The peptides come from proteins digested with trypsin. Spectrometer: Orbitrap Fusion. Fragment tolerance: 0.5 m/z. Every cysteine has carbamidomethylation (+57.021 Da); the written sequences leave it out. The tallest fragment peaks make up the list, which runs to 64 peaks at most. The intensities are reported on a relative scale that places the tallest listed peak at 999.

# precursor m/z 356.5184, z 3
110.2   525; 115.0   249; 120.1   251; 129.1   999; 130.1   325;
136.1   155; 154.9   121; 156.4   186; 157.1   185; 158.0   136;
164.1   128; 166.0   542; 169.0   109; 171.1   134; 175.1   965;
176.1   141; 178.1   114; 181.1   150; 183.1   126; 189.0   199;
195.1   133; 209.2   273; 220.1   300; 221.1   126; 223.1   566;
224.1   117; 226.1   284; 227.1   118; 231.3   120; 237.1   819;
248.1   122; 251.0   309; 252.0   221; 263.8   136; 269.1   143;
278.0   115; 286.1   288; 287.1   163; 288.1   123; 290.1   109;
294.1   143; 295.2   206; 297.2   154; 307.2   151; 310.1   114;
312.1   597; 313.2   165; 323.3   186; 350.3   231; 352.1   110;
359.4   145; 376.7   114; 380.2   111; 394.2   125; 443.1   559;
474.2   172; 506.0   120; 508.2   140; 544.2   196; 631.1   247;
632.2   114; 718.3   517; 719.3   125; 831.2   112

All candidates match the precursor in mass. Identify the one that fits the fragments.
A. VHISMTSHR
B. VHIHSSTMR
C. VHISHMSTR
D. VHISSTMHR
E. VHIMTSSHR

Chosen: D (VHISSTMHR).

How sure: 0.99
Interpreted peaks: immonium H (110.2), y1-H2O or y2++ (157.1), y1 (175.1), b2 (237.1), y2-H2O (294.1), y2 (312.1), y3 (443.1), y4 (544.2), y6 (718.3), y6 iso1 (719.3)